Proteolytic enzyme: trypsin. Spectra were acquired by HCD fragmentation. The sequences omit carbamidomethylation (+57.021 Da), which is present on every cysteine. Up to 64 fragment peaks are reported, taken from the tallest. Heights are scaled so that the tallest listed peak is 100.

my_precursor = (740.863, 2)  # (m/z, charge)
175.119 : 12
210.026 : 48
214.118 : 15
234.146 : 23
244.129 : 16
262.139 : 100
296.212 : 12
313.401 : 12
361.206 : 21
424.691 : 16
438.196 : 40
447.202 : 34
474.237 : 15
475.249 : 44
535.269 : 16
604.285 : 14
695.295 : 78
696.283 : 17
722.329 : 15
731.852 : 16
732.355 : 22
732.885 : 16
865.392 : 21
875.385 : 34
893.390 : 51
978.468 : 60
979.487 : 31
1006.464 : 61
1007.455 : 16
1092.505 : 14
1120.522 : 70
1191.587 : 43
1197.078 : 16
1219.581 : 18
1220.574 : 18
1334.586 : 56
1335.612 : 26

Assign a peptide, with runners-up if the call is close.
NRTYCPTINVDK (confident)

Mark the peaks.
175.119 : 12 [?]
210.026 : 48 [?]
214.118 : 15 [internal NV]
234.146 : 23 [?]
244.129 : 16 [y2-H2O+]
262.139 : 100 [y2+]
296.212 : 12 [?]
313.401 : 12 [?]
361.206 : 21 [y3+]
424.691 : 16 [?]
438.196 : 40 [b7-H2O++]
447.202 : 34 [b7++]
474.237 : 15 [?]
475.249 : 44 [y4+]
535.269 : 16 [b4+]
604.285 : 14 [?]
695.295 : 78 [b5+]
696.283 : 17 [?]
722.329 : 15 [?]
731.852 : 16 [prec-H2O++]
732.355 : 22 [prec-NH3++]
732.885 : 16 [?]
865.392 : 21 [a7+]
875.385 : 34 [b7-H2O+]
893.390 : 51 [b7+]
978.468 : 60 [?]
979.487 : 31 [?]
1006.464 : 61 [b8+]
1007.455 : 16 [?]
1092.505 : 14 [y9-NH3+]
1120.522 : 70 [b9+]
1191.587 : 43 [a10+]
1197.078 : 16 [?]
1219.581 : 18 [b10+]
1220.574 : 18 [b10+ isotope]
1334.586 : 56 [?]
1335.612 : 26 [?]

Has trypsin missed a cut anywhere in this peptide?
Yes; the enzyme missed 1, after R2.

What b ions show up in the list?
b4, b5, b7, b8, b9 and b10.

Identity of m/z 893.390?
m/z 893.390 corresponds to b7+, i.e. the first 7 residues (NRTYCPT), charge 1+.

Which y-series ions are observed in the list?
y2, y3 and y4.